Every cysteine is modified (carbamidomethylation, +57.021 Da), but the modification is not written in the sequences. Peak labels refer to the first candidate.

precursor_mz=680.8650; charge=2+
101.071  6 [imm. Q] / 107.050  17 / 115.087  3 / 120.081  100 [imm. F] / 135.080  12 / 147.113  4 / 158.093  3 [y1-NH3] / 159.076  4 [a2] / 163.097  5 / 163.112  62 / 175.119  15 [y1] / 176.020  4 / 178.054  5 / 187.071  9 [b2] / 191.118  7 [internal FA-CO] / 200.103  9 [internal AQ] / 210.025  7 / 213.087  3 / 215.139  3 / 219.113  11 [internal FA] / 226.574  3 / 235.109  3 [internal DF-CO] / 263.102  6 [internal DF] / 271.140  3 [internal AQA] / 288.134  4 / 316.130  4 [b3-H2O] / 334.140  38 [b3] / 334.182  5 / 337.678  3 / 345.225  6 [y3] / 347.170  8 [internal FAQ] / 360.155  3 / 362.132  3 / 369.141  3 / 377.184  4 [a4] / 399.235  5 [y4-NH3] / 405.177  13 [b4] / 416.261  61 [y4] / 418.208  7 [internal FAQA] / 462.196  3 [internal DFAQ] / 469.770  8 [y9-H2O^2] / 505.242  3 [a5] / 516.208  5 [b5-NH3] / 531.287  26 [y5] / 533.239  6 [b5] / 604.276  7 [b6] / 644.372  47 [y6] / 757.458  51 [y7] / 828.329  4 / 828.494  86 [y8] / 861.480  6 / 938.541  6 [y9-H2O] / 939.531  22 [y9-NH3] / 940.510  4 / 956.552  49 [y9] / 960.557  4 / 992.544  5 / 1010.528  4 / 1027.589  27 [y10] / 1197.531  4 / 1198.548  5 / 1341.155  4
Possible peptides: {"ADFAQAILDAGLR": 0.99}
Formula: C60H97N17O19
Monoisotopic mass: 1359.7147 Da
Precursor mass error: +0.6 ppm
Intensity explained: 78%
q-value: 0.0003
Observed mass: 1359.715 Da
Order taken from the database: A1-D2, G11-L12

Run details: Protease: trypsin. MS2 spectra: HCD, acquired on Q Exactive.